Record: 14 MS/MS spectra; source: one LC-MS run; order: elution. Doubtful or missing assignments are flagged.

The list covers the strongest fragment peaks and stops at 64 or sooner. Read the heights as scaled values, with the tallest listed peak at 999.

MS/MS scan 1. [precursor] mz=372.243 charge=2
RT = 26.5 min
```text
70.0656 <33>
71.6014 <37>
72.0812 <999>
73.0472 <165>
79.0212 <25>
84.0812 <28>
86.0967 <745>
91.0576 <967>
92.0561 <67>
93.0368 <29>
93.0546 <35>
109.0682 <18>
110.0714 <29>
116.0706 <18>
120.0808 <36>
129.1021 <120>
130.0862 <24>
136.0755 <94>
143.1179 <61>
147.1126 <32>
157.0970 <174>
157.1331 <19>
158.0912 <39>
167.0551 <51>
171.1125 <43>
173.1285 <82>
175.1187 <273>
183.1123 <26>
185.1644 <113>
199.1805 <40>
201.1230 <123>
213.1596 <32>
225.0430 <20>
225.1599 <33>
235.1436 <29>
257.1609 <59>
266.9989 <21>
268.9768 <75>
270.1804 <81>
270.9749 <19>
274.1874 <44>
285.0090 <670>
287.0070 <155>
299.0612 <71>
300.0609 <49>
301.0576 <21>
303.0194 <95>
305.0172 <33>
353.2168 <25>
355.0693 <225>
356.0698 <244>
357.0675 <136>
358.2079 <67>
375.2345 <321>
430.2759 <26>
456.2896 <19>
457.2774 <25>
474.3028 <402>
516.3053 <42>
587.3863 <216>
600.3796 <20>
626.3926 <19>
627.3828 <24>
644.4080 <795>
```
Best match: VGLVTVR
Probability correct: 0.99
Formula: C33H62N10O9
Organism: Homo sapiens
Residues whose order the peaks leave open: none
Peak identities:
72.0812 → imm(V)
644.4080 → y(6)
86.0967 → imm(L/I)
474.3028 → y(4)
375.2345 → y(3)
175.1187 → y(1)
587.3863 → y(5)
157.0970 → b(2)
201.1230 → int(VT)
129.1021 → a(2)
185.1644 → int(LV-CO)
173.1285 → int(VT-CO)
270.1804 → b(3)
358.2079 → y(3)-NH3
143.1179 → int(GL-CO)
257.1609 → y(2)-NH3
274.1874 → y(2)
171.1125 → int(GL)
158.0912 → y(1)-NH3
213.1596 → int(LV)
183.1123 → int(VT-H2O)
457.2774 → y(4)-NH3
627.3828 → y(6)-NH3
626.3926 → y(6)-H2O
456.2896 → y(4)-H2O

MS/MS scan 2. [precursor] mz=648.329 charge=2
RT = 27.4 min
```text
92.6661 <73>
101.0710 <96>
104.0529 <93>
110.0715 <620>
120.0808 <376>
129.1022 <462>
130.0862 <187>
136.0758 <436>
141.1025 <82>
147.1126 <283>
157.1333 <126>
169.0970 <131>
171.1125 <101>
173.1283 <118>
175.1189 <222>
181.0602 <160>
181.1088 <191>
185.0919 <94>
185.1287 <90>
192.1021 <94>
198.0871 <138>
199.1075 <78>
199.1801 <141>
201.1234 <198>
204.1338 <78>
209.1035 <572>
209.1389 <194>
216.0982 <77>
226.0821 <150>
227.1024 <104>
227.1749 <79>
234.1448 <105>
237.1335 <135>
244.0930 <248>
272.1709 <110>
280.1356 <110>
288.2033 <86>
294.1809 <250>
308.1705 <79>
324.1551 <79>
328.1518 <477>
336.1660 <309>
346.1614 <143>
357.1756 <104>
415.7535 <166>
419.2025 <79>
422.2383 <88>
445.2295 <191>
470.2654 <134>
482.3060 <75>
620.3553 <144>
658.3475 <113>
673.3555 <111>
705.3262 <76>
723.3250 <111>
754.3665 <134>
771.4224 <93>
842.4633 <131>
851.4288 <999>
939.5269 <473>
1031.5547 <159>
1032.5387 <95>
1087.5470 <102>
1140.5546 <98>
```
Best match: HAHVPPESFFK
Probability correct: 0.99
Formula: C62H86N16O15
Organism: Homo sapiens
Residues whose order the peaks leave open: H1-A2, P5-F9
Peak identities:
851.4288 → y(7)
110.0715 → imm(H)
209.1035 → b(2)
328.1518 → b(3)-H2O
129.1022 → y(1)-H2O
120.0808 → imm(F)
147.1126 → y(1)
294.1809 → y(2)
181.1088 → a(2)
445.2295 → b(4)
130.0862 → y(1)-NH3
346.1614 → b(3)
1087.5470 → y(9)
419.2025 → b(8)-H2O^2+
324.1551 → int(PPE)
308.1705 → int(AHV)
705.3262 → int(PPESFF)

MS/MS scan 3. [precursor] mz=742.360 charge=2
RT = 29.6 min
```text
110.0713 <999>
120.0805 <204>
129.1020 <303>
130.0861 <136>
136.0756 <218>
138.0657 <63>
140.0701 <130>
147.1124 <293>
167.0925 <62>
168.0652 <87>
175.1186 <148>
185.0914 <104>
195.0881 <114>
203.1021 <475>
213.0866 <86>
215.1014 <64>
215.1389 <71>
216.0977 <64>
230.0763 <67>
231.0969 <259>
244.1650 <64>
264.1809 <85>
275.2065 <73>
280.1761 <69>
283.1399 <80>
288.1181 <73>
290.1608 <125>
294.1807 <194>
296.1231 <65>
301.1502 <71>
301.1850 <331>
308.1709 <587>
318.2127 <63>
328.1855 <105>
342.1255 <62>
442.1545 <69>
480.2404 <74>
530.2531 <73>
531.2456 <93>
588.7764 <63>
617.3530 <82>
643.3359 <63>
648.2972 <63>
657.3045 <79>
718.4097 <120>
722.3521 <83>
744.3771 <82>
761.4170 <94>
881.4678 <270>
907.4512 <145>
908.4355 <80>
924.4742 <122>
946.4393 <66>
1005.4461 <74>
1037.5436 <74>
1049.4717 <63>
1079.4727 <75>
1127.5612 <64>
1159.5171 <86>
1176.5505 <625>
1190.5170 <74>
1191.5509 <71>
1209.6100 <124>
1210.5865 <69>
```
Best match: LGHPDT[Formyl]LNQGEFK
Probability correct: 0.85
Formula: C65H98N18O22
Organism: Homo sapiens
Residues whose order the peaks leave open: L1-G2, P4-L7, N8-Q9
Peak identities:
110.0713 → imm(H)
1176.5505 → y(10)
308.1709 → b(3)
129.1020 → y(1)-H2O
147.1124 → y(1)
120.0805 → imm(F)
294.1807 → y(2)
130.0861 → y(1)-NH3
290.1608 → b(3)-H2O
195.0881 → int(GH)
185.0914 → int(PD-CO)
531.2456 → b(10)^2+
1159.5171 → y(10)-NH3
213.0866 → int(PD)
722.3521 → y(6)
744.3771 → b(7)-H2O
657.3045 → y(11)^2+
480.2404 → y(4)
280.1761 → a(3)
588.7764 → y(10)^2+
648.2972 → y(11)-H2O^2+
167.0925 → int(GH-CO)

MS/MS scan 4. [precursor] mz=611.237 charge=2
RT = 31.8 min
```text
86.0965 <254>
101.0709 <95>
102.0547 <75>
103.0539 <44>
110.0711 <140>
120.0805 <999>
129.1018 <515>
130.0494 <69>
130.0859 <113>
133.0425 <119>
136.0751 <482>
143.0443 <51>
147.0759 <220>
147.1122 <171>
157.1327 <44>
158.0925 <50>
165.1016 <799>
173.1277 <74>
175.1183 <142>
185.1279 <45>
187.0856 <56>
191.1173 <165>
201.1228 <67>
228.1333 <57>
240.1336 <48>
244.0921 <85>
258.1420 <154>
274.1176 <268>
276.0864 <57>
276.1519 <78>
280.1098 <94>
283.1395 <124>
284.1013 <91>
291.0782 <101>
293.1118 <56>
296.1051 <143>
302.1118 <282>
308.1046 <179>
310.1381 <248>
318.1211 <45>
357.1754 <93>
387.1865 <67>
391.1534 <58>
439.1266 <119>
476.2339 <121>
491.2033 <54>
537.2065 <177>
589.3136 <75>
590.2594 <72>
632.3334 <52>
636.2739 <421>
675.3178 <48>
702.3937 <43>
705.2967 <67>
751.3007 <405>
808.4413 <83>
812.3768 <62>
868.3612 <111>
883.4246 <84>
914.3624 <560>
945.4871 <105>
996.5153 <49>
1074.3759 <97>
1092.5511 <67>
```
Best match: FC[Carbamidomethyl]YDVSS[Formyl]C[Carbamidomethyl]R
Probability correct: 0.45
Other contenders: FC[Carbamidomethyl]YDVS[Formyl]SC[Carbamidomethyl]R - 0.45
Too few site-determining ions to place the modification firmly.
Organism: Homo sapiens
Peak identities (top candidate):
120.0805 → imm(F)
914.3624 → y(7)
136.0751 → imm(Y)
636.2739 → y(5)
751.3007 → y(6)
308.1046 → b(2)
537.2065 → y(4)
175.1183 → y(1)
133.0425 → imm(C(cam))
439.1266 → int(C[Carbamidomethyl]YD)
280.1098 → a(2)
158.0925 → y(1)-NH3
318.1211 → y(2)-NH3

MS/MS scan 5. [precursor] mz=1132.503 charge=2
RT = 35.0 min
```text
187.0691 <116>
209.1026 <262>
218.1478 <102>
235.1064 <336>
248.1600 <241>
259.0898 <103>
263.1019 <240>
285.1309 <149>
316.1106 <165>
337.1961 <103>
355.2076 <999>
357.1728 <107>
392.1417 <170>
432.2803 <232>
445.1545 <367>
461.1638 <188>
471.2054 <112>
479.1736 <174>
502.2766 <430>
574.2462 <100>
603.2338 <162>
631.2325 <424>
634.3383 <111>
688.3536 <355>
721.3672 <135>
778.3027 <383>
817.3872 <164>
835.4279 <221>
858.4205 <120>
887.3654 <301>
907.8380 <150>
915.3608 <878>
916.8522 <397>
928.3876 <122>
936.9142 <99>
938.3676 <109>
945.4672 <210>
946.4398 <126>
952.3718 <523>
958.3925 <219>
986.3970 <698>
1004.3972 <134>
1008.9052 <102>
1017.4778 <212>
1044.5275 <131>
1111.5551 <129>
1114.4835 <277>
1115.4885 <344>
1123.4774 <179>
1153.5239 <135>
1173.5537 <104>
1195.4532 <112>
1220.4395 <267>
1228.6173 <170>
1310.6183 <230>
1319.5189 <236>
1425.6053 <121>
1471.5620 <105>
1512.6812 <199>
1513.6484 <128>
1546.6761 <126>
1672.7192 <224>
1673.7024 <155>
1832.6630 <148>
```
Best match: DFESLC[Carbamidomethyl]SDHEVSHSSDAITK
Probability correct: 0.90
Formula: C93H142N26O38S
Organism: Homo sapiens
Residues whose order the peaks leave open: D1-F2, S7-D8, S15-D16, T19-K20
Peak identities:
952.3718 → b(17)^2+
916.8522 → b(16)^2+
235.1064 → a(2)
1220.4395 → b(10)
248.1600 → y(2)
263.1019 → b(2)
1319.5189 → b(11)
432.2803 → y(4)
1310.6183 → y(12)
1672.7192 → y(15)
945.4672 → y(9)
1512.6812 → y(14)
461.1638 → b(4)-H2O
1123.4774 → p-H2O^2+
479.1736 → b(4)
392.1417 → b(3)
907.8380 → b(16)-H2O^2+
1832.6630 → b(16)
721.3672 → y(7)
1044.5275 → y(10)
928.3876 → y(17)-NH3^2+
858.4205 → y(8)
634.3383 → y(6)
1173.5537 → y(11)
1008.9052 → b(18)^2+
574.2462 → b(5)-H2O
936.9142 → y(17)^2+

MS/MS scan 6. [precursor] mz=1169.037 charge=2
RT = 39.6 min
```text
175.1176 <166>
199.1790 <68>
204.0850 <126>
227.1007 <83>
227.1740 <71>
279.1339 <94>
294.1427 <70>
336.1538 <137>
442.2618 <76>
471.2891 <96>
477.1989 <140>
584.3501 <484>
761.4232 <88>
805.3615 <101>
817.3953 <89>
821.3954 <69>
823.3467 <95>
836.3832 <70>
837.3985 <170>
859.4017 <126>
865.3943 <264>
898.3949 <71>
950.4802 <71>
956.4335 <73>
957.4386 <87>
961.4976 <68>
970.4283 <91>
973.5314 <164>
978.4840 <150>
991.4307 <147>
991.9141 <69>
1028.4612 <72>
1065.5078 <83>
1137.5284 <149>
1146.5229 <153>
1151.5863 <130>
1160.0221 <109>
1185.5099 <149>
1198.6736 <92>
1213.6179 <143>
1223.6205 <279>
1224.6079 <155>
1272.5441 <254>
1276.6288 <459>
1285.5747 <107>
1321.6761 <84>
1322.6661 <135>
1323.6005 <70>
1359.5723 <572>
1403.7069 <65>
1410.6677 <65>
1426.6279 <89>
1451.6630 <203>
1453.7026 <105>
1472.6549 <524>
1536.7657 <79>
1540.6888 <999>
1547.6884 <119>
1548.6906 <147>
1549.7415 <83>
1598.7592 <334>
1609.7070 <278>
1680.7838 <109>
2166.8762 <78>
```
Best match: LLEGEDAHLSSSQFS[Formyl]SGSQSSR
Probability correct: 0.15
Other contenders: LLEGEDAHLSSSQFSSGSQS[Formyl]SR - 0.15; LLEGEDAHLSSSQFSSGSQSS[Formyl]R - 0.15; LLEGEDAHLSSSQFSS[Formyl]GSQSSR - 0.15
Too few site-determining ions to place the modification firmly.
Peak identities (top candidate):
1359.5723 → y(13)
1472.6549 → y(14)
1609.7070 → y(15)
865.3943 → b(8)
1272.5441 → y(12)
175.1176 → y(1)
978.4840 → b(9)
1185.5099 → y(11)
991.4307 → y(19)^2+
1680.7838 → y(16)
1160.0221 → p-H2O^2+
805.3615 → y(15)^2+
823.3467 → y(8)
970.4283 → y(9)
1065.5078 → b(10)
898.3949 → y(17)^2+
227.1740 → b(2)
199.1790 → a(2)

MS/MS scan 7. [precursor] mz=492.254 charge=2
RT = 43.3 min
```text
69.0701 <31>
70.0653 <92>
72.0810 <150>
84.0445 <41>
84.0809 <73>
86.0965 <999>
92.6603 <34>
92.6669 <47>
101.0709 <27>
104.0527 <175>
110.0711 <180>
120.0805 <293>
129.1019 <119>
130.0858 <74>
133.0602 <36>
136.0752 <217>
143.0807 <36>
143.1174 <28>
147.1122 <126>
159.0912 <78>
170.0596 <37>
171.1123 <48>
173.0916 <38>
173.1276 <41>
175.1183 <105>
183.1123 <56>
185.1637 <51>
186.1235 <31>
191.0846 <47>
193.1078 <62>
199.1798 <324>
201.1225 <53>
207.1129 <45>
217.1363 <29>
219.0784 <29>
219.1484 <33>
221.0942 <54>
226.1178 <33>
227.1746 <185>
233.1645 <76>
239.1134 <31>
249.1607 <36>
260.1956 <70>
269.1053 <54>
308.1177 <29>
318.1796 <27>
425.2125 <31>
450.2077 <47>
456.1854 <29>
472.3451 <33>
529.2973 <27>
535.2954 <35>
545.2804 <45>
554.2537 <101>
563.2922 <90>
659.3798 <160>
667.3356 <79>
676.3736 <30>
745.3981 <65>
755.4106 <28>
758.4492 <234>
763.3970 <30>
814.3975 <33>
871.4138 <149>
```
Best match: HTGPGILSMA
Probability correct: 0.45
Peak identities:
86.0965 → imm(L/I)
110.0711 → imm(H)
104.0527 → imm(M)
70.0653 → imm(P)
563.2922 → b(6)
745.3981 → y(8)
221.0942 → y(2)
450.2077 → b(5)
545.2804 → b(6)-H2O
535.2954 → a(6)
239.1134 → b(2)
763.3970 → b(8)
676.3736 → b(7)

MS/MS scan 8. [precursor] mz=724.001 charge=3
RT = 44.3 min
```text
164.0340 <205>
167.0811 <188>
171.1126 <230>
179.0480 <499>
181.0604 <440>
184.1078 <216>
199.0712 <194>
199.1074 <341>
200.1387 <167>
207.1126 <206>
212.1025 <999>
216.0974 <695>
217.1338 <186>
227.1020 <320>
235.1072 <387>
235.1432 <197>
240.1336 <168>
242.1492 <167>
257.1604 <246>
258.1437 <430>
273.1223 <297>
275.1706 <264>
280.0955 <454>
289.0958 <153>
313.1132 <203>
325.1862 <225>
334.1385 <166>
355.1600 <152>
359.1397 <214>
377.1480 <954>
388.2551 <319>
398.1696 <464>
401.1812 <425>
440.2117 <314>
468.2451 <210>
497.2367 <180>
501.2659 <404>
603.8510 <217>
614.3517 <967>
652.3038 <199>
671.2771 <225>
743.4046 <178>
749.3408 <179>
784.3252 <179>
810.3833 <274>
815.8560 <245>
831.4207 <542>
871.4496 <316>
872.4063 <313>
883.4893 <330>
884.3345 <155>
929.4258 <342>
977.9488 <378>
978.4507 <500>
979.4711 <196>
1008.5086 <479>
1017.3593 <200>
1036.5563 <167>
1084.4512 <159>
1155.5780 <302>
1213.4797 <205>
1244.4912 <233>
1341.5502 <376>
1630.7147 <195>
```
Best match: SQPNLDT[Formyl]C[Carbamidomethyl]AFHEQPELQK
Probability correct: 0.85
Formula: C92H140N26O33S
Residues whose order the peaks leave open: S1-Q2, D6-A9, E12-Q13, P14-E15, Q17-K18
Peak identities:
614.3517 → y(5)
216.0974 → b(2)
978.4507 → y(16)^2+ iso1
1008.5086 → y(8)
258.1437 → y(2)-NH3
977.9488 → y(16)^2+
929.4258 → y(15)^2+
388.2551 → y(3)
871.4496 → y(7)
440.2117 → int(PNLD)
872.4063 → y(14)^2+
1155.5780 → y(9)
275.1706 → y(2)
257.1604 → y(2)-H2O
815.8560 → y(13)^2+
325.1862 → int(PNL)
468.2451 → int(QPEL)
652.3038 → y(16)^3+
1630.7147 → y(13)
199.0712 → b(2)-NH3
749.3408 → y(12)-H2O^2+
355.1600 → int(EQP)

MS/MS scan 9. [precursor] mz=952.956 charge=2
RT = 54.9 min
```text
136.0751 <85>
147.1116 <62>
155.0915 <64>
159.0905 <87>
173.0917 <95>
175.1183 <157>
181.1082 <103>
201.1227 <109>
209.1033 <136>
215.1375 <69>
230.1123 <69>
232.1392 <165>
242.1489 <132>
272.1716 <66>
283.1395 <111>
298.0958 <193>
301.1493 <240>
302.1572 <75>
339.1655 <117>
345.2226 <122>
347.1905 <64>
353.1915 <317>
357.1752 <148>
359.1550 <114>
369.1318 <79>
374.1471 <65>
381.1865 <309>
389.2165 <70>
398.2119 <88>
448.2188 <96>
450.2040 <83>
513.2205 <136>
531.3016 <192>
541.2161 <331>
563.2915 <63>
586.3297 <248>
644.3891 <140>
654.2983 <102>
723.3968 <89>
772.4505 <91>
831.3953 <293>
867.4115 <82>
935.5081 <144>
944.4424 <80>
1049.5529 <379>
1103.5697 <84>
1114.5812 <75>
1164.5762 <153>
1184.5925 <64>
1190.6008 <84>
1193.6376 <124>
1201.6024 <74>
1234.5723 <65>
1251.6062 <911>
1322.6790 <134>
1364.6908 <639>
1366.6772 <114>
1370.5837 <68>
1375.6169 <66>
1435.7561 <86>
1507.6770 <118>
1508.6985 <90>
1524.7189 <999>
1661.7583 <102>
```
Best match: TAAHC[Carbamidomethyl]ISDNYQLWLGR
Probability correct: 0.99
Formula: C83H125N25O25S
Organism: Homo sapiens
Residues whose order the peaks leave open: T1-A2
Peak identities:
1524.7189 → y(12)
1251.6062 → y(10)
1364.6908 → y(11)
1049.5529 → y(8)
541.2161 → b(5)
353.1915 → a(4)
381.1865 → b(4)
831.3953 → y(13)^2+
298.0958 → int(HC[Carbamidomethyl])
531.3016 → y(4)
232.1392 → y(2)
175.1183 → y(1)
1164.5762 → y(9)
935.5081 → y(7)
644.3891 → y(5)
513.2205 → a(5)
209.1033 → int(AH)
242.1489 → int(QL)
345.2226 → y(3)
201.1227 → int(IS)
181.1082 → int(AH-CO)
654.2983 → b(6)
173.0917 → b(2)
772.4505 → y(6)
159.0905 → imm(W)
136.0751 → imm(Y)
944.4424 → p-NH3^2+
369.1318 → int(AHC[Carbamidomethyl])
1234.5723 → y(10)-NH3

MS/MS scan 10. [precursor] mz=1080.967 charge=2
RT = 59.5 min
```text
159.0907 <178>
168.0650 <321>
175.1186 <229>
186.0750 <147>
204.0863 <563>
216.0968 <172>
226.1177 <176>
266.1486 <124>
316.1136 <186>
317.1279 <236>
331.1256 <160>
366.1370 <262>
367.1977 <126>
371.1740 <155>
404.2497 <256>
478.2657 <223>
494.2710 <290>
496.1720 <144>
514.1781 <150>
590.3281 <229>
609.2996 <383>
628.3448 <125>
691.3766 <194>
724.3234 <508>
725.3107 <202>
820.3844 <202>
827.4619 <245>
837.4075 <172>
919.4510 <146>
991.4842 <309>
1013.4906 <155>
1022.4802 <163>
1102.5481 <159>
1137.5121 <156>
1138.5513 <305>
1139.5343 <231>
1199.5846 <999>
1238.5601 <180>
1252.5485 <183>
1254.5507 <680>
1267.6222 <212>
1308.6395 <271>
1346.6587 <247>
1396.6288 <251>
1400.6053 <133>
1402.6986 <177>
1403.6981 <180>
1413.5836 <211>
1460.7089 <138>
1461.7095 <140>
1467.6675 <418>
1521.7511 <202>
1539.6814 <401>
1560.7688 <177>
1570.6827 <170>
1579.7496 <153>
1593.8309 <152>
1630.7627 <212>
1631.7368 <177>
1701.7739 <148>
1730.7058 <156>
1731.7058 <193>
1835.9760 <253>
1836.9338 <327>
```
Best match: TNDEAYAEEFGNETWGVTK
Probability correct: 0.99
Formula: C94H133N23O36
Organism: Homo sapiens
Residues whose order the peaks leave open: T1-N2, A5-Y6, G11-E13, G16-K19
Peak identities:
1467.6675 → y(13)
991.4842 → y(9)
1138.5513 → y(10)
404.2497 → y(4)
1396.6288 → y(12)
590.3281 → y(5)
691.3766 → y(6)
159.0907 → imm(W)
216.0968 → b(2)
331.1256 → b(3)
514.1781 → b(5)-NH3
1701.7739 → y(15)

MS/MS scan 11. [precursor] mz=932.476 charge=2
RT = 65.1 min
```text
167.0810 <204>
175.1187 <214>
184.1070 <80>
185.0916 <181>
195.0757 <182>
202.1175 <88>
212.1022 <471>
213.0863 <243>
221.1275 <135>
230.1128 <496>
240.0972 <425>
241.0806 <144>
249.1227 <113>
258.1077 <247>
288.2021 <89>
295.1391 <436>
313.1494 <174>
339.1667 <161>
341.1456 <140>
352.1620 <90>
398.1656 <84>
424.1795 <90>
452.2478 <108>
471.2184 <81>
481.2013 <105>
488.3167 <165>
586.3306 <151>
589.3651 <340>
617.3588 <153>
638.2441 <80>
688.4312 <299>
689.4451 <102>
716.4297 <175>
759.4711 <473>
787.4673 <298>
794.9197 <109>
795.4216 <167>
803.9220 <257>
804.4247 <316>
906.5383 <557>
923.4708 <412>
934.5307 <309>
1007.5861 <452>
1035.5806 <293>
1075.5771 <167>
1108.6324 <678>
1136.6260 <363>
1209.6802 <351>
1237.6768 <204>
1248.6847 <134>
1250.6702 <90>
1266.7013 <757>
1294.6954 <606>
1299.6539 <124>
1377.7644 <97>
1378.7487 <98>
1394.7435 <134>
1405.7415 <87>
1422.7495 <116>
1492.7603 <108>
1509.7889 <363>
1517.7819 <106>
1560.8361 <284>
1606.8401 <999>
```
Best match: QEPS[Formyl]QGTTTFAVTSILR
Probability correct: 0.55
Other contenders: QEPSQGT[Formyl]TTFAVTSILR - 0.10; QEPSQGTT[Formyl]TFAVTSILR - 0.10
Too few site-determining ions to place the modification firmly.
Peak identities (top candidate):
1606.8401 → y(15)
1266.7013 → y(12)
1108.6324 → y(10)
906.5383 → y(8)
230.1128 → a(2)
759.4711 → y(7)
1007.5861 → y(9)
240.0972 → b(2)-H2O
923.4708 → p-H2O^2+
1509.7889 → y(14)
1209.6802 → y(11)
589.3651 → y(5)
804.4247 → y(15)^2+ iso1
688.4312 → y(6)
803.9220 → y(15)^2+
258.1077 → b(2)
213.0863 → int(PS[Formyl])
175.1187 → y(1)
195.0757 → int(PS[Formyl]-H2O)
185.0916 → int(PS[Formyl]-CO)
795.4216 → y(15)-H2O^2+ iso1
488.3167 → y(4)
241.0806 → b(2)-NH3
341.1456 → int(PS[Formyl]Q)
221.1275 → int(TF-CO)
1248.6847 → y(12)-H2O
249.1227 → int(TF)
794.9197 → y(15)-H2O^2+
1492.7603 → y(14)-NH3
288.2021 → y(2)
398.1656 → int(PS[Formyl]QG)
638.2441 → b(6)-NH3

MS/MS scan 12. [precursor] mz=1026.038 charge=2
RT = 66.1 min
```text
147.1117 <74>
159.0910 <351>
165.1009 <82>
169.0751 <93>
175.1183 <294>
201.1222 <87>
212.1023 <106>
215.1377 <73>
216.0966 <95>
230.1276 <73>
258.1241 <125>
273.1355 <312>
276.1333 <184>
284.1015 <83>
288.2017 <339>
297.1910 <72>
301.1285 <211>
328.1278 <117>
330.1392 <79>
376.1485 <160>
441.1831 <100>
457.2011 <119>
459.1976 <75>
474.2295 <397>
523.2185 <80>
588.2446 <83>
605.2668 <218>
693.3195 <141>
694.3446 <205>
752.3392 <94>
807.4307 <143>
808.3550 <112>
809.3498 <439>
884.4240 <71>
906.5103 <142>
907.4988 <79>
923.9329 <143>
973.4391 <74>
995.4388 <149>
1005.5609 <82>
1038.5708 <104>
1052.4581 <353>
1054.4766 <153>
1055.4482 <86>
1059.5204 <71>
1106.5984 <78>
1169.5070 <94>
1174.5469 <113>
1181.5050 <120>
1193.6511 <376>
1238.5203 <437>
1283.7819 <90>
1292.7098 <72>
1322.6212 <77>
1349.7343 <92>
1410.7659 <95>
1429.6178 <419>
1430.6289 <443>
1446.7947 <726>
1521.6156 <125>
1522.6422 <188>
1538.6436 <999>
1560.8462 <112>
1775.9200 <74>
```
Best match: FQSQNPGVSTVVLGAYDLR
Probability correct: 0.90
Formula: C91H143N25O29
Organism: Homo sapiens
Residues whose order the peaks leave open: F1-Q2, S3-Q4, G14-D17
Peak identities:
1446.7947 → y(14)
1193.6511 → y(11)
288.2017 → y(2)
175.1183 → y(1)
605.2668 → b(5)
694.3446 → y(6)
276.1333 → b(2)
807.4307 → y(7)
906.5103 → y(8)
258.1241 → b(2)-H2O
1560.8462 → y(15)
1349.7343 → y(13)
588.2446 → b(5)-NH3
1005.5609 → y(9)
330.1392 → int(SQN)
1106.5984 → y(10)
1775.9200 → y(17)
1292.7098 → y(12)

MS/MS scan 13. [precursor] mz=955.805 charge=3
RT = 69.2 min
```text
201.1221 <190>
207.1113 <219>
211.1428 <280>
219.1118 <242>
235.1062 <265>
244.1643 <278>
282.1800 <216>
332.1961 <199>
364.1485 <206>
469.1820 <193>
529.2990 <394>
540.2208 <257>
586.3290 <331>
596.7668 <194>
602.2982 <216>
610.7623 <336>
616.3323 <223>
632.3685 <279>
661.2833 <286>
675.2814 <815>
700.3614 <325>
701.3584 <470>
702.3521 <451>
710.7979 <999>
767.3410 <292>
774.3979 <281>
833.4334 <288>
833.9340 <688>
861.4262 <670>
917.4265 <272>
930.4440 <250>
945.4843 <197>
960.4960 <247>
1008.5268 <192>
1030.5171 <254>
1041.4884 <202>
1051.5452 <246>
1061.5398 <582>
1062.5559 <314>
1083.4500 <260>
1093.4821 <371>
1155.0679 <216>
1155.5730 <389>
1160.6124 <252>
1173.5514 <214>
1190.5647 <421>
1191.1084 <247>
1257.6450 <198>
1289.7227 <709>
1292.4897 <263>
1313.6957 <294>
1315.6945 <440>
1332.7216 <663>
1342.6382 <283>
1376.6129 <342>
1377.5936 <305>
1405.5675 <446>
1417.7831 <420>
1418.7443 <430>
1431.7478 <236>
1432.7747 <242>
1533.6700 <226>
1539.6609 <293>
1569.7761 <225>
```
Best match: no peptide assigned

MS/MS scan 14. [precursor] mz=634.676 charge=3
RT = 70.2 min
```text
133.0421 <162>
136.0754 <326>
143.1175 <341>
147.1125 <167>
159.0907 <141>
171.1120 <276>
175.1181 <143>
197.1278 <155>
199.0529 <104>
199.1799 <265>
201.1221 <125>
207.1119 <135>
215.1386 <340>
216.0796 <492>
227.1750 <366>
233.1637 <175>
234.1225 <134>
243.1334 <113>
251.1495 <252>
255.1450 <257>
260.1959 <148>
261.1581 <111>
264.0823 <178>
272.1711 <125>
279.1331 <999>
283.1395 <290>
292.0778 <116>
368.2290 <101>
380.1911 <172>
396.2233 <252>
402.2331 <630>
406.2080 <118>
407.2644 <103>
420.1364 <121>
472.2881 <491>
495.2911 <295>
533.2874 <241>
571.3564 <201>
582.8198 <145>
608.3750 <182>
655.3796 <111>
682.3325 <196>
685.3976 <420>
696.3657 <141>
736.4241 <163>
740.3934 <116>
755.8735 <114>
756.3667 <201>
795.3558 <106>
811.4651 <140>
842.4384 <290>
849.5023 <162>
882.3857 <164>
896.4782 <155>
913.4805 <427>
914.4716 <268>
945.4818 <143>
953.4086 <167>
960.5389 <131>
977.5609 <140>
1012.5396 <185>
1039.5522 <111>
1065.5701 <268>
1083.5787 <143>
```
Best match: AVSFK[Carbamyl]SQVVAGTNYFIK
Probability correct: 0.35
Peak identities:
913.4805 → y(8)
143.1175 → a(2)
136.0754 → imm(Y)
842.4384 → y(7)
171.1120 → b(2)
1012.5396 → y(9)
147.1125 → y(1)
260.1959 → y(2)
740.3934 → y(13)-H2O^2+
407.2644 → y(3)

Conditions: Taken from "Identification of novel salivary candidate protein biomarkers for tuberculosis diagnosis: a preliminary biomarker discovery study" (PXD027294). Sample origin: Homo sapiens. Experimental condition: material: saliva. Peptides were produced with trypsin as the protease. The instrument was Q Exactive, and the fragmentation method was HCD.